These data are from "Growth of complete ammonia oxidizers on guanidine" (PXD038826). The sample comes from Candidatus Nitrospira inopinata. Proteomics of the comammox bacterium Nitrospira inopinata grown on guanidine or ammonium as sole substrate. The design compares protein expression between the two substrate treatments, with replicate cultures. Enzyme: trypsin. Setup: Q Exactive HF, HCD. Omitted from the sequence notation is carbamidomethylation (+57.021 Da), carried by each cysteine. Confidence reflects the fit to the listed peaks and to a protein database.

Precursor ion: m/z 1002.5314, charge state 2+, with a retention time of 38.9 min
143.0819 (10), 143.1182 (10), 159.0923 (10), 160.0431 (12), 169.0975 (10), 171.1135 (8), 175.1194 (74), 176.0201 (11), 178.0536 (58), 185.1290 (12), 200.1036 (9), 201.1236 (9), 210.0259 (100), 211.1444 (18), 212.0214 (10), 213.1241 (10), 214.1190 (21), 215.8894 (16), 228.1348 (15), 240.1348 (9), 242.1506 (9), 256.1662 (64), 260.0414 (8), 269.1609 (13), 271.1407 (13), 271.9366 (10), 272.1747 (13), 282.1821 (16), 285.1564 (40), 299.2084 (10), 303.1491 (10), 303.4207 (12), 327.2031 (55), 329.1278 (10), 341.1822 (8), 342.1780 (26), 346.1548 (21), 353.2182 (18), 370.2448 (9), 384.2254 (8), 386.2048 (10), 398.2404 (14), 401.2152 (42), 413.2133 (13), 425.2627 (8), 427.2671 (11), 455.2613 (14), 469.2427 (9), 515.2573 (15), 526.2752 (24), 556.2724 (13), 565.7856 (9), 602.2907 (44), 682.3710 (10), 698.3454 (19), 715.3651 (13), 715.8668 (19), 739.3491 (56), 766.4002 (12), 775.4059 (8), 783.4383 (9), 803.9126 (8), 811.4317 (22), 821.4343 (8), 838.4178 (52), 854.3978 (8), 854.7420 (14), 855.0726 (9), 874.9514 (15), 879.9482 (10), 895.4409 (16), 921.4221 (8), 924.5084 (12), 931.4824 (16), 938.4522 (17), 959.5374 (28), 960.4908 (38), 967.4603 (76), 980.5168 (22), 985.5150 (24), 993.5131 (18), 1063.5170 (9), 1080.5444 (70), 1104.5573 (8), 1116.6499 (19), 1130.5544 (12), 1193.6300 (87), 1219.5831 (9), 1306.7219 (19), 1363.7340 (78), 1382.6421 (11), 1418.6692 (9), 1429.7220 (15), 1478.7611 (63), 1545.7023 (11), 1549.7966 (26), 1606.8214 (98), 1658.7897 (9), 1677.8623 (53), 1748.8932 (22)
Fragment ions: 175.12 -> y1, 401.22 -> y3, 515.26 -> y4, 602.29 -> y5, 739.35 -> y6, 838.42 -> y7, 967.46 -> y8, 1080.54 -> y9, 1193.63 -> y10, 1306.72 -> y11, 1363.73 -> y12, 682.37 -> y12(2+), 1478.76 -> y13, 1549.80 -> y14, 775.41 -> y14(2+), 1606.82 -> y15, 803.91 -> y15(2+), 1677.86 -> y16, 1748.89 -> y17, 874.95 -> y17(2+), 143.08 -> b2, 256.17 -> b3, 327.20 -> b4, 398.24 -> b5, 455.26 -> b6, 698.35 -> b9, 811.43 -> b10, 924.51 -> b11, 1063.52 -> y9-NH3, 766.40 -> y14-H2O(2+), 299.21 -> a4, 370.24 -> a5, 427.27 -> a6, 783.44 -> a10, 143.12 -> internal GL-CO, 171.11 -> internal GL, 185.13 -> internal AI, 200.10 -> internal AAG, 271.14 -> internal AAGA
Possible sequences:
- AAIAAGADGLLIEVHSNPER (0.99)
Chemical formula: C86H142N26O29; Calculated monoisotopic mass: 2003.0436 Da; Bonds covered: 17 of 19; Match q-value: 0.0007; Protein match: Phospho-2-dehydro-3-deoxyheptonate aldolase (aroF, A0A0S4KUY1); Protein positions: 286-305; Neutral mass: 2003.048 Da; Order not shown by the fragments: P18-E19